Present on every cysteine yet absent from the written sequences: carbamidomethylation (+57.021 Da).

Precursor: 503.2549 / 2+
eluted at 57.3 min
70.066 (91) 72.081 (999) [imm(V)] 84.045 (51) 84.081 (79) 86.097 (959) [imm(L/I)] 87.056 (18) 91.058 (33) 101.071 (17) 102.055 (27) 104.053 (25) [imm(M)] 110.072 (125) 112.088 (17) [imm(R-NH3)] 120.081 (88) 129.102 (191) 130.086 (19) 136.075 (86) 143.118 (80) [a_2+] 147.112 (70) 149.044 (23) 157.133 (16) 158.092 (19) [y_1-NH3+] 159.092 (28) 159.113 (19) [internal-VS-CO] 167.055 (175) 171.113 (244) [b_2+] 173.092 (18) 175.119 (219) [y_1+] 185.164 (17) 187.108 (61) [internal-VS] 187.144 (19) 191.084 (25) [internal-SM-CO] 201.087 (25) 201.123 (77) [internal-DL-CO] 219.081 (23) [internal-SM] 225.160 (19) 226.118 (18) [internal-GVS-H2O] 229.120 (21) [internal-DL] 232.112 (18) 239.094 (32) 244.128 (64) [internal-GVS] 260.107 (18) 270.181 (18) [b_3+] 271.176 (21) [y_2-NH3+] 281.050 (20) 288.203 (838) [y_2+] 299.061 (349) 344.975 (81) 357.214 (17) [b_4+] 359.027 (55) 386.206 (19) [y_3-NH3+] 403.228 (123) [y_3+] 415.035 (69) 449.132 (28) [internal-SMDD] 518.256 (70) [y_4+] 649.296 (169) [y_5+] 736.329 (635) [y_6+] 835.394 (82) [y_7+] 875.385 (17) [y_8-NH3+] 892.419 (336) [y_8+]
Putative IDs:
1. LGVSMDDLR 99%
Molecular formula: C41H72N12O15S; Precursor mass error: -0.8 ppm; Intensity explained: 74%; Bonds covered: 8 of 8; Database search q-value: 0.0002; Protein: Vitellogenin domain-containing protein (DPMN_085284, A0A9D3YGL5); Location: 729-737; Organism: Dreissena polymorpha; Residues whose order the peaks leave open: none

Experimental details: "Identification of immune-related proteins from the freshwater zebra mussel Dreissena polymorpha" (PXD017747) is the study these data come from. The biological source of the sample is Dreissena polymorpha. Protease for the digest: trypsin. The experiment used Q Exactive HF as its mass spectrometer.